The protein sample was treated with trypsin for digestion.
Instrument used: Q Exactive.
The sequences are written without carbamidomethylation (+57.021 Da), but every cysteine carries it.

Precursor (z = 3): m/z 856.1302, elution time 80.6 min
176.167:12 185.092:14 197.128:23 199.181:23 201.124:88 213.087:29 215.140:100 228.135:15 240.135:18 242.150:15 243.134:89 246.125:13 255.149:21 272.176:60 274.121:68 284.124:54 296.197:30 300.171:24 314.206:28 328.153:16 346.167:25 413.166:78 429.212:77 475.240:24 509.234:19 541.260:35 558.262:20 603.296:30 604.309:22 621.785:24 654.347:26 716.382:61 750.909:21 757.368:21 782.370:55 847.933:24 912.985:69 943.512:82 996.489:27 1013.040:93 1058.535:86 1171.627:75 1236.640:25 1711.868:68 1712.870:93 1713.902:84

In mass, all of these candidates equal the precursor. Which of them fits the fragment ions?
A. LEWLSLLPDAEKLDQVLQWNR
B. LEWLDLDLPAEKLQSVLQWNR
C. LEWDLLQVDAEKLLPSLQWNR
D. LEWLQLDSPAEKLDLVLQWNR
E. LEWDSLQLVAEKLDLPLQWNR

LEWLSLLPDAEKLDQVLQWNR, choice A.

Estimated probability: 99%
Annotated peaks: [(185.092, "internal PD-CO"), (201.124, "internal LS"), (213.087, "internal PD"), (215.140, "a2"), (228.135, "internal QV"), (242.150, "internal LQ"), (243.134, "b2"), (272.176, "internal WL-CO"), (284.124, "internal PDA"), (296.197, "internal LSL-H2O"), (300.171, "internal WL"), (314.206, "internal LSL"), (413.166, "internal PDAE"), (429.212, "b3"), (475.240, "y3"), (541.260, "internal PDAEK"), (603.296, "y4"), (654.347, "internal PDAEKL"), (716.382, "y5"), (847.933, "y14-NH3 2+"), (912.985, "y15 2+"), (943.512, "y7"), (1013.040, "y17 2+"), (1058.535, "y8"), (1171.627, "y9"), (1711.868, "y14"), (1712.870, "y14 isotope")]